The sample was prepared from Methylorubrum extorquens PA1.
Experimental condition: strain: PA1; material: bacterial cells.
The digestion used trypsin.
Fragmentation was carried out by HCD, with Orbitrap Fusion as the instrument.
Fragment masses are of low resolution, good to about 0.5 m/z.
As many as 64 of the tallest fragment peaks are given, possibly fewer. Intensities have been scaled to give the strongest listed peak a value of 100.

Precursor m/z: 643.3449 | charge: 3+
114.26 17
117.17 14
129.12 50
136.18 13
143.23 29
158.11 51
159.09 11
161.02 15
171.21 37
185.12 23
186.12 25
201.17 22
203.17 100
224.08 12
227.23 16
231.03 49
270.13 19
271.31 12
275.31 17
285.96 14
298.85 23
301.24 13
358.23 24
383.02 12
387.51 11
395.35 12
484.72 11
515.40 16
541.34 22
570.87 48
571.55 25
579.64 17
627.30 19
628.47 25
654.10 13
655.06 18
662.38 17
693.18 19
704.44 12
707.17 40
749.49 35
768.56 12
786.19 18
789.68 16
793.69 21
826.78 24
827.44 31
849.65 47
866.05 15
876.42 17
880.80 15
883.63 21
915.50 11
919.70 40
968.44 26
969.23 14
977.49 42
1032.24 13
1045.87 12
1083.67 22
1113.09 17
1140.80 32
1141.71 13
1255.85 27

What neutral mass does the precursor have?
Applying (m/z − 1.00728) × 3 yields 1927.013 Da.

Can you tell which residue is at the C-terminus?
Lysine, i.e. K.

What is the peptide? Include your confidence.
MVAELEDPYILIHEKK
Posterior probability: 0.99
Also possible: -

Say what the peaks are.
129.12 (y1-H2O), 136.18 (imm. Y), 203.17 (a2), 231.03 (b2), 275.31 (y2), 541.34 (y4), 570.87 (y9++), 628.47 (y10++), 693.18 (y11++), 749.49 (y12++), 827.44 (b14++), 849.65 (y14++), 880.80 (y7), 1140.80 (y9), 1141.71 (y9 13C), 1255.85 (y10)

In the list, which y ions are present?
y2, y4, y7, y9, y10, y11, y12 and y14.

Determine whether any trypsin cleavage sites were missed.
Yes: after K15 (1 in all).

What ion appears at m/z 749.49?
Identity of m/z 749.49: y12++ - the last 12 residues (LEDPYILIHEKK), charge 2+.